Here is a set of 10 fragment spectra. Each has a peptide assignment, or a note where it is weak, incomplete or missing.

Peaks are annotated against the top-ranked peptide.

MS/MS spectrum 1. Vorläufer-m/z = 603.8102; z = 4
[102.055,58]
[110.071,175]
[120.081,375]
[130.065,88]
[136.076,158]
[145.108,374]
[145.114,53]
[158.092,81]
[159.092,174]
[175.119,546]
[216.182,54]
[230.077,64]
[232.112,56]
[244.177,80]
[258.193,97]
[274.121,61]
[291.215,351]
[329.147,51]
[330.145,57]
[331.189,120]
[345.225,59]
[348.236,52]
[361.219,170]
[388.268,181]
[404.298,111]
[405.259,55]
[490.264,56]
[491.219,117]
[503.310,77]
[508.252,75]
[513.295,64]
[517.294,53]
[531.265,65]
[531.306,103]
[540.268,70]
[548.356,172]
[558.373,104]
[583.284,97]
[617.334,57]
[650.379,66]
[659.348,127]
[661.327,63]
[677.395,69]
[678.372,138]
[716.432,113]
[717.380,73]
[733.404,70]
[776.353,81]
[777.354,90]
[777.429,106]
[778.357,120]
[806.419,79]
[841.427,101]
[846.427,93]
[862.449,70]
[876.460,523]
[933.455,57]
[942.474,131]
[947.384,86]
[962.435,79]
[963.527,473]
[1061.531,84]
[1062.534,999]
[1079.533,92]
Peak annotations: 175.119 is y1; 841.427 is y7; 942.474 is y8; 1079.533 is y9; 540.268 is y9^2; 258.193 is b1; 345.225 is b2; 531.306 is b3; 678.372 is b4; 158.092 is y1-17; 1061.531 is y9-18; 531.265 is y9-18^2; 513.295 is b3-18; 503.310 is a3; 650.379 is a4; 329.147 is internal VN[+0.9840]N; 102.055 is imm(E); 110.071 is imm(H); 120.081 is imm(F); 159.092 is imm(W); 145.108 is cleaved tag
Proposed peptides:
1. [+144.1021]-ISWFVN[+0.9840]NVEVHTAQTQTHR	possible
2. [+144.1021]-ISWFVNN[+0.9840]VEVHTAQTQTHR	possible
3. [+144.1021]-ISWFVNNVEVHTAQTQTHR at M+1	unlikely
Either deamidation, or the instrument picked a heavier isotope.

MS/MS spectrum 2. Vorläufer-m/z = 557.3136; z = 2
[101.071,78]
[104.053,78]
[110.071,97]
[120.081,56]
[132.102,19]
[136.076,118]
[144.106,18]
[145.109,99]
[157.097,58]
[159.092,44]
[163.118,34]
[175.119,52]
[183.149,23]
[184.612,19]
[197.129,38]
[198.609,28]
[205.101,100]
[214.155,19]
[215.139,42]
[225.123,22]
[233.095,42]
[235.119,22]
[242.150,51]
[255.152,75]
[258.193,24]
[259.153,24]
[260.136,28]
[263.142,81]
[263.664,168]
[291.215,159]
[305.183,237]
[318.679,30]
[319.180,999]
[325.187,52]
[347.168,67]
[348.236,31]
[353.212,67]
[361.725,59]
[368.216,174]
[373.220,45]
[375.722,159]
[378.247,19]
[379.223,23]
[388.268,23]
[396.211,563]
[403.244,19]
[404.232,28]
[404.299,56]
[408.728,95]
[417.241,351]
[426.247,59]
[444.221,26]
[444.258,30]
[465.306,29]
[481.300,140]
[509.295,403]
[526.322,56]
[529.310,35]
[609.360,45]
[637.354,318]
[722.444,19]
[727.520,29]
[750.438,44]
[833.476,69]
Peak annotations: 132.102 is y1; 263.142 is y2; 259.153 is b2; 396.211 is b3; 509.295 is b4; 255.152 is b4^2; 637.354 is b5; 319.180 is b5^2; 750.438 is b6; 375.722 is b6^2; 426.247 is b7^2; 833.476 is b7-18; 417.241 is b7-18^2; 368.216 is a3; 481.300 is a4; 609.360 is a5; 722.444 is a6; 197.129 is internal LT-18; 205.101 is internal TM-28; 214.155 is internal LQ-28; 215.139 is internal LT; 233.095 is internal TM; 242.150 is internal LQ; 101.071 is imm(Q); 104.053 is imm(M); 110.071 is imm(H); 145.109 is cleaved tag
Proposed peptides:
1. [+144.1021]-GGHLQLTML	confident
Modifications: an iTRAQ 4-plex tag on the N-terminus
Chemical formula: C46[13C]3H84N13[15N]O13S
Explained intensity: 68%
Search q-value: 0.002

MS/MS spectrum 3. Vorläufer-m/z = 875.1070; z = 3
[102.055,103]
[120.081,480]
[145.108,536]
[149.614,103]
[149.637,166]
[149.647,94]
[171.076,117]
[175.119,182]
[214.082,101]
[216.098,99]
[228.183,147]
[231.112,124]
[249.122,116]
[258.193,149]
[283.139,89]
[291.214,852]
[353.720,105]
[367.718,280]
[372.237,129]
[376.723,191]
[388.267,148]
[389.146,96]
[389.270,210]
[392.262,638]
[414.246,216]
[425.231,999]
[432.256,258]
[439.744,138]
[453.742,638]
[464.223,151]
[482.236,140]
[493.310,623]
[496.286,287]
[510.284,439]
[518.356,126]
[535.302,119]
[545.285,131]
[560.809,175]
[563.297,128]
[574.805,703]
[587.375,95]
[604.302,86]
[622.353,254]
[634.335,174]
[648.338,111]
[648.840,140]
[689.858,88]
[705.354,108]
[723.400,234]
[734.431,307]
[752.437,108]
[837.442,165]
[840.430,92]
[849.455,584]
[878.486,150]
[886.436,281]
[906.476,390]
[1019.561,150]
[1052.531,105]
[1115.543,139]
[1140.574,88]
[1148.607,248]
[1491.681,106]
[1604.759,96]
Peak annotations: 291.214 is y1; 392.262 is y2; 493.310 is y3; 622.353 is y4; 723.400 is y5; 837.442 is y6; 1052.531 is y9; 518.356 is b2; 734.431 is b4; 367.718 is b4^2; 849.455 is b5; 425.231 is b5^2; 906.476 is b6; 453.742 is b6^2; 1019.561 is b7; 510.284 is b7^2; 1148.607 is b8; 574.805 is b8^2; 648.338 is b9^2; 587.375 is b3-18; 689.858 is b10-18^2; 878.486 is a6; 216.098 is internal NT; 231.112 is internal FT-18; 249.122 is internal FT; 604.302 is internal K[+144.1021]SEN[+0.9840]; 102.055 is imm(E); 120.081 is imm(F); 145.108 is cleaved tag; 648.840 is b9^2 M+1
Proposed peptides:
1. [+144.1021]-TK[+144.1021]SEN[+0.9840]GLEFTSSGSANTETTK[+144.1021] at M+1	probable
Modifications: an iTRAQ 4-plex tag on the N-terminus, an iTRAQ 4-plex tag on K2, deamidation on N5 and an iTRAQ 4-plex tag on K21
Chemical formula: C101[13C]9H180N27[15N]3O43
Explained intensity: 67%

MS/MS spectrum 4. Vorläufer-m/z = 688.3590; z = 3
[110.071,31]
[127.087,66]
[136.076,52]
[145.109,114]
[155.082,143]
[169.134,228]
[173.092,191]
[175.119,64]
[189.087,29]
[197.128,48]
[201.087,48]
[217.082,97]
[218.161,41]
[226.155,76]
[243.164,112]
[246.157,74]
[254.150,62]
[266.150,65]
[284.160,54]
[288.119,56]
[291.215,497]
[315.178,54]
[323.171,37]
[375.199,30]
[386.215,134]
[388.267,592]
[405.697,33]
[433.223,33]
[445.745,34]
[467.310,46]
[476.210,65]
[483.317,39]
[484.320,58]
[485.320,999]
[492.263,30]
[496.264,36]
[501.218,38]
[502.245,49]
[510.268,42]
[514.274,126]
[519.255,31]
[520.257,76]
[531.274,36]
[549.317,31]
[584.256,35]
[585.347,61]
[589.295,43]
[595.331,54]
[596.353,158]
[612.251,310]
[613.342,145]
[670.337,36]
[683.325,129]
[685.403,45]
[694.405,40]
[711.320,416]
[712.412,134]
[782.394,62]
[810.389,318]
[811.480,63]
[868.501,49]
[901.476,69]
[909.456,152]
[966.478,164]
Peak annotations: 291.215 is y1; 388.267 is y2; 485.320 is y3; 243.164 is y3^2; 685.403 is y5; 901.476 is y7; 246.157 is b1; 612.251 is b4; 711.320 is b5; 810.389 is b6; 909.456 is b7; 966.478 is b8; 467.310 is y3-18; 596.353 is y4-18; 492.263 is y8-17^2; 315.178 is b2-98; 386.215 is b3-98; 514.274 is b4-98; 613.342 is b5-98; 712.412 is b6-98; 811.480 is b7-98; 868.501 is b8-98; 218.161 is a1; 584.256 is a4; 683.325 is a5; 782.394 is a6; 127.087 is internal GP-28; 155.082 is internal GP; 169.134 is internal PV-28; 173.092 is internal EA-28; 189.087 is internal SE-28; 197.128 is internal PV; 201.087 is internal EA; 217.082 is internal SE; 254.150 is internal VGP; 266.150 is internal PVS-18; 284.160 is internal PVS; 288.119 is internal SEA; 145.109 is cleaved tag
Proposed peptides:
1. [+144.1021]-TS[+79.9663]AQVVVGPVSEAEPPK[+144.1021]	confident
Modifications: an iTRAQ 4-plex tag on the N-terminus, phosphorylation on S2 and an iTRAQ 4-plex tag on K17
Chemical formula: C82[13C]6H148N21[15N]2O31P
Explained intensity: 85%
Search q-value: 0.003

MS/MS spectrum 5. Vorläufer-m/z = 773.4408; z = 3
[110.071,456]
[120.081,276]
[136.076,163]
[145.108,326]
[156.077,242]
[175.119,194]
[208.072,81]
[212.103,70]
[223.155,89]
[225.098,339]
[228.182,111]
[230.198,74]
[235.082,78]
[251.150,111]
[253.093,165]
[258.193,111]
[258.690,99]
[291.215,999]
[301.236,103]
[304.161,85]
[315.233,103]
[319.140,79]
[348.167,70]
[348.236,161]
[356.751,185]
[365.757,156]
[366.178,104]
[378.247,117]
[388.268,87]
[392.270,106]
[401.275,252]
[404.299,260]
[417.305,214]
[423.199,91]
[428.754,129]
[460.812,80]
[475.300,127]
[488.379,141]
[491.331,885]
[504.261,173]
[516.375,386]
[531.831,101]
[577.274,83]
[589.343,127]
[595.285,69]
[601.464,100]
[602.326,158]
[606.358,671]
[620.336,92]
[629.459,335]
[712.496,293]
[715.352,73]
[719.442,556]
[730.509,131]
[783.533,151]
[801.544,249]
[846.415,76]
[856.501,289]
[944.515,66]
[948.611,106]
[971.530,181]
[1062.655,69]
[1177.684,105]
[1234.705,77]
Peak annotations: 291.215 is y1; 404.299 is y2; 491.331 is y3; 606.358 is y4; 719.442 is y5; 856.501 is y6; 428.754 is y6^2; 971.530 is y7; 417.305 is b1; 516.375 is b2; 258.690 is b2^2; 629.459 is b3; 315.233 is b3^2; 730.509 is b4; 365.757 is b4^2; 801.544 is b5; 401.275 is b5^2; 948.611 is b6; 1062.655 is b7; 531.831 is b7^2; 1177.684 is b8; 589.343 is b8^2; 1234.705 is b9; 712.496 is b4-18; 356.751 is b4-18^2; 783.533 is b5-18; 392.270 is b5-18^2; 488.379 is a2; 601.464 is a3; 223.155 is internal HL-28; 225.098 is internal N[+0.9840]H-28; 251.150 is internal HL; 253.093 is internal N[+0.9840]H; 366.178 is internal LN[+0.9840]H; 423.199 is internal GLN[+0.9840]H; 110.071 is imm(H); 120.081 is imm(F); 145.108 is cleaved tag
Proposed peptides:
1. [+144.1021]-K[+144.1021]VITAFNDGLN[+0.9840]HLDSLK[+144.1021]	confident
Modifications: an iTRAQ 4-plex tag on the N-terminus, an iTRAQ 4-plex tag on K1, deamidation on N11 and an iTRAQ 4-plex tag on K17
Chemical formula: C96[13C]9H172N25[15N]3O30
Explained intensity: 77%
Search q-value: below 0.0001

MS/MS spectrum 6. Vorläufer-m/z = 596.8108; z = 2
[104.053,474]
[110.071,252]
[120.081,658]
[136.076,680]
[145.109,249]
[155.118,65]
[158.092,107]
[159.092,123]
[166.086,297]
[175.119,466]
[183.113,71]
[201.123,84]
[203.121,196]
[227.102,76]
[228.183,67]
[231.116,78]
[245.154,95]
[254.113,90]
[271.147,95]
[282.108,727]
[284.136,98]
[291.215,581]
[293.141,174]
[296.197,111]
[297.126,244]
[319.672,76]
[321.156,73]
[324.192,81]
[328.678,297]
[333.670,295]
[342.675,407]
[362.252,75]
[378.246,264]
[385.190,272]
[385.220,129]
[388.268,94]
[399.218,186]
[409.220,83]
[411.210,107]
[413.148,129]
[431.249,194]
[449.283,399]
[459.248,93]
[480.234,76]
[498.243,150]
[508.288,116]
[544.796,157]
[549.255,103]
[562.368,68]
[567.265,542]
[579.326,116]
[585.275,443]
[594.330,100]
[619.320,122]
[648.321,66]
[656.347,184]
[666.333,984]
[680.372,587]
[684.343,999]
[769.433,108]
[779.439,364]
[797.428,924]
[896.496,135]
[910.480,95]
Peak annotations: 166.086 is y1; 297.126 is y2; 411.210 is b2; 498.243 is b3; 585.275 is b4; 293.141 is b4^2; 684.343 is b5; 342.675 is b5^2; 797.428 is b6; 399.218 is b6^2; 896.496 is b7; 480.234 is b3-18; 567.265 is b4-18; 284.136 is b4-18^2; 666.333 is b5-18; 333.670 is b5-18^2; 656.347 is a5; 769.433 is a6; 203.121 is internal VM-28; 231.116 is internal VM; 104.053 is imm(M); 110.071 is imm(H); 120.081 is imm(F); 145.109 is cleaved tag
Proposed peptides:
1. [+144.1021]-EHSSVLVMF	confident
Modifications: an iTRAQ 4-plex tag on the N-terminus
Chemical formula: C51[13C]3H85N12[15N]O15S
Explained intensity: 52%
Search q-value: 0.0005

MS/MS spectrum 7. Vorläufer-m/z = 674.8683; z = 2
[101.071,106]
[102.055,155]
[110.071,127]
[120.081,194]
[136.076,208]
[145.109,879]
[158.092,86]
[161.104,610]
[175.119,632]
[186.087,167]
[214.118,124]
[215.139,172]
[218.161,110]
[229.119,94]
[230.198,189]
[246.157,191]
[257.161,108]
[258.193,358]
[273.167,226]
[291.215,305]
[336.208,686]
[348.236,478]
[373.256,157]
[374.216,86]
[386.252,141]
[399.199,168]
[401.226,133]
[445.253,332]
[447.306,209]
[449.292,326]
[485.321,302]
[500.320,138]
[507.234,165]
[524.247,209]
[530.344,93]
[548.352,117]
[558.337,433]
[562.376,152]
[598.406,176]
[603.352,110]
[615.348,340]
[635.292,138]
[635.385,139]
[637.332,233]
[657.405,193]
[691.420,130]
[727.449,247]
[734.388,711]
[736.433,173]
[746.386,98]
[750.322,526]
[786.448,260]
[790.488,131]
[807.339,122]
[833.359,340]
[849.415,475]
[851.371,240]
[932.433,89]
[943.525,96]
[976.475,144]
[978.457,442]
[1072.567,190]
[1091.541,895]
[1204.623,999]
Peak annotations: 175.119 is y1; 373.256 is y3; 603.352 is y5; 734.388 is y6; 849.415 is y7; 978.457 is y8; 1091.541 is y9; 258.193 is b1; 500.320 is b3; 615.348 is b4; 746.386 is b5; 976.475 is b7; 158.092 is y1-17; 257.161 is y2-17; 230.198 is a1; 102.055 is imm(E); 145.109 is cleaved tag
Proposed peptides:
1. [+144.1021]-LLEN[+0.9840]MTEVVR	confident
Modifications: an iTRAQ 4-plex tag on the N-terminus and deamidation on N4
Chemical formula: C55[13C]3H101N14[15N]O19S
Explained intensity: 35%
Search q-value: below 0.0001

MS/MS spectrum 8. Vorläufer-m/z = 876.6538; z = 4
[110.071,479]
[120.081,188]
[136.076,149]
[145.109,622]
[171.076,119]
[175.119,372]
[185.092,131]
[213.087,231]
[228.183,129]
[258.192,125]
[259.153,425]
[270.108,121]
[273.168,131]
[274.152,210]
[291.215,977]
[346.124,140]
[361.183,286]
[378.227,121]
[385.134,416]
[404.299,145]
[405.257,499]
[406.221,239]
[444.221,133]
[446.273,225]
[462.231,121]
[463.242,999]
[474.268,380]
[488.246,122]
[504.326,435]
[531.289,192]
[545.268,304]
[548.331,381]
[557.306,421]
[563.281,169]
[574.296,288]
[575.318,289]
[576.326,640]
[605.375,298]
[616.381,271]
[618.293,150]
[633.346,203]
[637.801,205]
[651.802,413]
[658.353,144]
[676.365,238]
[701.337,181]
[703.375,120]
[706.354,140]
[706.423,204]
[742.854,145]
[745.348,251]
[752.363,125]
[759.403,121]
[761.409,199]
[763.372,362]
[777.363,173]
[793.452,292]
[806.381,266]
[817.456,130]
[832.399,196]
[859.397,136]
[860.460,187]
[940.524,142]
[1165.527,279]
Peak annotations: 291.215 is y1; 405.257 is y2; 504.326 is y3; 605.375 is y4; 706.423 is y5; 793.452 is y6; 940.524 is y7; 361.183 is b2; 462.231 is b3; 563.281 is b4; 676.365 is b5; 1165.527 is b10; 651.802 is b11^2; 701.337 is b12^2; 444.221 is b3-18; 545.268 is b4-18; 658.353 is b5-18; 759.403 is b6-18; 742.854 is b13-18^2; 270.108 is internal PDG; 385.134 is internal PDGD; 110.071 is imm(H); 120.081 is imm(F); 145.109 is cleaved tag
Proposed peptides:
1. [+144.1021]-SETTITSEGDHVTSVNDC[+57.0215]TPDGDFSTTVNK[+144.1021] at M+1	likely
2. [+144.1021]-SETTITSEGDHVTSVN[+0.9840]DC[+57.0215]TPDGDFSTTVNK[+144.1021]	unlikely
Either deamidation, or the instrument picked a heavier isotope.

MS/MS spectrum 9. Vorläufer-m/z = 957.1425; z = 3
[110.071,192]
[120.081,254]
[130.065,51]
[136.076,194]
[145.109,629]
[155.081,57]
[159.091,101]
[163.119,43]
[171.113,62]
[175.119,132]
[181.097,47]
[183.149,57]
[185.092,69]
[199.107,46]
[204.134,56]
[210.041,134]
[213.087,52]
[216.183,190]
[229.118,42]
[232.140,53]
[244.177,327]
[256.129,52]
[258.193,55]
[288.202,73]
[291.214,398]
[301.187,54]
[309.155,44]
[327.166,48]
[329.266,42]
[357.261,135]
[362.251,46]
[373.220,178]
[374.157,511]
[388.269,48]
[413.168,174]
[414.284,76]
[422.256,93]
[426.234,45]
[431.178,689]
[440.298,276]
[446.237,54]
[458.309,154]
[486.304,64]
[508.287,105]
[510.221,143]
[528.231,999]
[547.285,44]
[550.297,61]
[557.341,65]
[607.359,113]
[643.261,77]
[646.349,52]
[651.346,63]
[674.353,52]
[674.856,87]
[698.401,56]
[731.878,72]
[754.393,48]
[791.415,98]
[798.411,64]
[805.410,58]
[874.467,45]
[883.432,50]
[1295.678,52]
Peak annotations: 291.214 is y1; 550.297 is y4; 651.346 is y5; 798.411 is y6; 508.287 is b3; 607.359 is b4; 754.393 is b5; 883.432 is b6; 120.081 is imm(F); 136.076 is imm(Y); 145.109 is cleaved tag
Proposed peptides:
1. [+144.1021]-YSLVM[+15.9949]EADSGTFLPTGLQFTGSDK[+144.1021] at M+1	possible
2. [+144.1021]-YSLVM[+15.9949]EADSGTFLPTGLQ[+0.9840]FTGSDK[+144.1021]	unlikely
Either deamidation, or the instrument picked a heavier isotope.

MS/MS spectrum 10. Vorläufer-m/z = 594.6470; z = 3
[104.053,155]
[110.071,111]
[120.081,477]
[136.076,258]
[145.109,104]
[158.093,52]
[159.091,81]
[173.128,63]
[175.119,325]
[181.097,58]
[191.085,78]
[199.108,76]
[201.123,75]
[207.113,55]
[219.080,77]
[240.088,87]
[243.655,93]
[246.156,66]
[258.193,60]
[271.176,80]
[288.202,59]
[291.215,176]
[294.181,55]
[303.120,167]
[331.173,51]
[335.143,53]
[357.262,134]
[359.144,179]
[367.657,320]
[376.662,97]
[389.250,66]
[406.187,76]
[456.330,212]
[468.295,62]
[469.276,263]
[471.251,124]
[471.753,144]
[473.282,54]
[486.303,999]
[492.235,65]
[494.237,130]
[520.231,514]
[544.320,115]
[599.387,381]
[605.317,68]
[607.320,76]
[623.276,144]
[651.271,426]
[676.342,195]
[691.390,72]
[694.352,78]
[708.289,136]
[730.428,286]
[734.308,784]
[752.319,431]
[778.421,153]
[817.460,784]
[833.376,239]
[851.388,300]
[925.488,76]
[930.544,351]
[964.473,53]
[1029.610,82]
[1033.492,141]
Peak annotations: 175.119 is y1; 288.202 is y2; 389.250 is y3; 486.303 is y4; 243.655 is y4^2; 599.387 is y5; 730.428 is y6; 817.460 is y7; 930.544 is y8; 1029.610 is y9; 246.156 is b1; 406.187 is b2; 520.231 is b3; 651.271 is b4; 752.319 is b5; 851.388 is b6; 964.473 is b7; 158.093 is y1-17; 271.176 is y2-17; 468.295 is y4-18; 469.276 is y4-17; 734.308 is b5-18; 833.376 is b6-18; 1033.492 is b8-18; 492.235 is a3; 623.276 is a4; 173.128 is internal TV-28; 181.097 is internal PT-18; 191.085 is internal SM-28; 199.108 is internal PT; 201.123 is internal TV; 219.080 is internal SM; 104.053 is imm(M); 145.109 is cleaved tag
Proposed peptides:
1. [+144.1021]-TC[+57.0215]NMTVLSMLPTLR at M+1	confident
Modifications: an iTRAQ 4-plex tag on the N-terminus and carbamidomethylation on C2
Chemical formula: C72[13C]3H133N20[15N]O22S3
Explained intensity: 66%
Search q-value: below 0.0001

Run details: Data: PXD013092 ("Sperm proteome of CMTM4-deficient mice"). The sample under study is from Mus musculus. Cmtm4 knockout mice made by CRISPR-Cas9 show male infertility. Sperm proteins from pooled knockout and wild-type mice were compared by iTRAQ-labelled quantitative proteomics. Experimental condition: material: sperm; itraq mix: Cmtm4 knockout and wild type. The digestion used trypsin. The spectra were recorded on Q Exactive.